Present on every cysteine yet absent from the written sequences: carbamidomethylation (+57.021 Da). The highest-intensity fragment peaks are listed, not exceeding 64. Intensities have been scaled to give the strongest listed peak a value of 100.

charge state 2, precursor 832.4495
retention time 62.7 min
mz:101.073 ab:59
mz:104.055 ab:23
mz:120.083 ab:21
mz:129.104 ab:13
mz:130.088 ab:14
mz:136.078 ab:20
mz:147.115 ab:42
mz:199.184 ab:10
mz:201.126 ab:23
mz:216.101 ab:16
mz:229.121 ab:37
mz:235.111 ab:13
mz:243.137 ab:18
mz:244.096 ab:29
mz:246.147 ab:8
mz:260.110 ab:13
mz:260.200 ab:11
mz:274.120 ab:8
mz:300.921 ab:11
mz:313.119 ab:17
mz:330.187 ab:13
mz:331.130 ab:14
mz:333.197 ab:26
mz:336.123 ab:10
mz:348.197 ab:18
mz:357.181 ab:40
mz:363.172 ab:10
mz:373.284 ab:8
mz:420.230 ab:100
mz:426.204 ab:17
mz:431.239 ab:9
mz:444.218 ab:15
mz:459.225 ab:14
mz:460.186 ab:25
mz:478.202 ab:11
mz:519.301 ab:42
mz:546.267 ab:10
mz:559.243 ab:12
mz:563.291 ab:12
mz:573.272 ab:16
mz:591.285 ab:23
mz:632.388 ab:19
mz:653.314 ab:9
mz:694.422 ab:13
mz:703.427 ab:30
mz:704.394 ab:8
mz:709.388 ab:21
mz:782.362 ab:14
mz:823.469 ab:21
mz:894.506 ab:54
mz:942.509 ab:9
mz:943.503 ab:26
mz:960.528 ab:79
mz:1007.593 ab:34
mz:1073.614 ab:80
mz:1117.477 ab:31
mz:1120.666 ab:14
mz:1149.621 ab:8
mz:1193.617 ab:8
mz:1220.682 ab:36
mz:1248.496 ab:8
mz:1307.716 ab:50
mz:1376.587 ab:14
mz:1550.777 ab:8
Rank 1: IDQSFIQEALVSWK - 0.99
Modifications: none; Molecular formula: C77H118N18O23; Intensity explained: 69%; Cleavages seen: 11 of 13; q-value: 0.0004; Neutral mass: 1662.884 Da
Fragment matches: 101.07 -> imm. Q; 120.08 -> imm. F; 129.10 -> y1-H2O; 130.09 -> y1-NH3; 147.12 -> y1; 201.13 -> a2; 216.10 -> QS internal; 229.12 -> b2; 235.11 -> SF internal; 244.10 -> DQ internal; 274.12 -> SW internal; 313.12 -> DQS-H2O internal; 330.19 -> SFI-H2O internal; 331.13 -> DQS internal; 333.20 -> y2; 348.20 -> SFI internal; 357.18 -> b3; 363.17 -> QSF internal; 420.23 -> y3; 426.20 -> b4-H2O; 444.22 -> b4; 478.20 -> DQSF internal; 519.30 -> y4; 563.29 -> a5; 573.27 -> b5-H2O; 591.29 -> b5; 632.39 -> y5; 703.43 -> y6; 709.39 -> y12-H2O++; 942.51 -> y8-H2O; 943.50 -> y8-NH3; 960.53 -> y8; 1073.61 -> y9; 1220.68 -> y10; 1307.72 -> y11

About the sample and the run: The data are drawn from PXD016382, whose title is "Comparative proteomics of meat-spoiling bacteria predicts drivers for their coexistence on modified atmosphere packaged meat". The sample: material: bacterial cells; medium: meat simulation medium; time: exponential growth phase. The digesting enzyme was trypsin. Acquisition: HCD on Q Exactive HF-X.